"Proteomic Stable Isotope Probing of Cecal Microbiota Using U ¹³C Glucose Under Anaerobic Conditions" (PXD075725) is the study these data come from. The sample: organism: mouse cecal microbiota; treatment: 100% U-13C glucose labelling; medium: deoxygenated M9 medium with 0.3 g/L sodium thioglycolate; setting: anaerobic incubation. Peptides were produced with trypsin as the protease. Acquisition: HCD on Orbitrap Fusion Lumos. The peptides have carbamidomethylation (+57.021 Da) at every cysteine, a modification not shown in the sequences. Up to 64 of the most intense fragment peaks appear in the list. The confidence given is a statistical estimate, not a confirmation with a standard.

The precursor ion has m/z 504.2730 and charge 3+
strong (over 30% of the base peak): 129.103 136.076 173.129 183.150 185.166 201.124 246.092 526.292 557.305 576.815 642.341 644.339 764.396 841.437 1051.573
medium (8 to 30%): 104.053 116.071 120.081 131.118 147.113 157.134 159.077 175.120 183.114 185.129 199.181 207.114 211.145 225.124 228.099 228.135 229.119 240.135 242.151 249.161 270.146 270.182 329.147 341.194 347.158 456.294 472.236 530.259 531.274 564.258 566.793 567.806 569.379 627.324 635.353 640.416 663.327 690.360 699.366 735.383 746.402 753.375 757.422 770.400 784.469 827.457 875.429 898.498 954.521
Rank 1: ISSATPIAQGLMGHK (very high, 99%)
Calculated mass: 1509.7973 Da
Precursor mass error: -0.1 ppm
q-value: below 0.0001
Precursor neutral mass: 1509.797 Da
Residues the ladder does not order: S3-A4, G10-L11, G13-H14
Interpreted peaks: {"104.053": "imm(M)", "129.103": "y1-H2O", "147.113": "y1", "173.129": "a2", "183.114": "b2-H2O", "201.124": "b2", "270.146": "b3-H2O", "341.194": "y3", "347.158": "internal-SSAT", "472.236": "y4", "526.292": "y10(2+)", "567.806": "y11-H2O(2+)", "576.815": "y11(2+)", "642.341": "y6", "690.360": "y14-H2O(2+)", "699.366": "y14(2+)", "753.375": "y7-NH3", "770.400": "y7", "841.437": "y8", "954.521": "y9", "1051.573": "y10"}